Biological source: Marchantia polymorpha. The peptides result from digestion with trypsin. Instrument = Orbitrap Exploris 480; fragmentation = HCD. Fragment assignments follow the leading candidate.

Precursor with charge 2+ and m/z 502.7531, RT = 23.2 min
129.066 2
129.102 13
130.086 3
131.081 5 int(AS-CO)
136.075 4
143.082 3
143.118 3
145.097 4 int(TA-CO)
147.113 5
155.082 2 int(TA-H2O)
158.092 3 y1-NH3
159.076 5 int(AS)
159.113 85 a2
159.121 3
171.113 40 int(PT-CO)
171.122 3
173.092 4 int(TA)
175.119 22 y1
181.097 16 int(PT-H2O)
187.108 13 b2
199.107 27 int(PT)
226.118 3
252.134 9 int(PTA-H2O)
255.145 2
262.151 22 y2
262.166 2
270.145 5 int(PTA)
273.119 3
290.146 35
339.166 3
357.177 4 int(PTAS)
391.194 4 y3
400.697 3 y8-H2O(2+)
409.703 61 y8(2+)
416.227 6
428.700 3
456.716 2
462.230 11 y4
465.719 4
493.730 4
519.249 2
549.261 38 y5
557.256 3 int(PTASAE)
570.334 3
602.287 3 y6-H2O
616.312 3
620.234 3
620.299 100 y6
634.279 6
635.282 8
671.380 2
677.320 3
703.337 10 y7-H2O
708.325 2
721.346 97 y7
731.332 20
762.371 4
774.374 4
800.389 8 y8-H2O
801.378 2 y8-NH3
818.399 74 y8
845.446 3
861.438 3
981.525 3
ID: SVPTASAESR, secure
Modifications: none
Molecular formula: C40H69N13O17
Precursor error: -1.8 ppm
Intensity explained: 79%
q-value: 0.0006
Protein: Uncharacterized protein (AXG93_815s1620, A0A176W0C1)
Residues: 405-414